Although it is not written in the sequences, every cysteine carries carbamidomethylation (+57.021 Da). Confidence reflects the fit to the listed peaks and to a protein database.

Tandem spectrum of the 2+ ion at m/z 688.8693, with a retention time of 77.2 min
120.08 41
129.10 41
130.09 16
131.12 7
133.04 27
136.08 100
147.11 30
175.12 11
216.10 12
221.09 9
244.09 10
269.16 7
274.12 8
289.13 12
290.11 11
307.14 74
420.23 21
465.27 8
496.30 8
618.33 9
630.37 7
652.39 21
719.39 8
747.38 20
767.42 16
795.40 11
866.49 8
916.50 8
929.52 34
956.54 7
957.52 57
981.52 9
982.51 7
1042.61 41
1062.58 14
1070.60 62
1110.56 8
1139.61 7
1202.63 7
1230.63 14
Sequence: GGTVFREPILCK (99%)
PTMs: only the fixed ones
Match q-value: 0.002
Measured neutral mass: 1375.724 Da
Peptide ends: one end was not made by the enzyme
Order taken from the database: G1-T3, F5-R6, P8-I9
Assignments: 147.11 [y1], 307.14 [y2], 420.23 [y3], 630.37 [y5], 1062.58 [y8], 216.10 [b3], 618.33 [b6], 747.38 [b7], 957.52 [b9], 1070.60 [b10], 1230.63 [b11], 129.10 [y1-H2O], 130.09 [y1-NH3], 289.13 [y2-H2O], 290.11 [y2-NH3], 719.39 [a7], 929.52 [a9], 1042.61 [a10], 1202.63 [a11], 274.12 [internal LC], 120.08 [Imm-F], 133.04 [Imm-C(cam)]

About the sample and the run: Proteins were digested with trypsin. The data come from Q Exactive HF.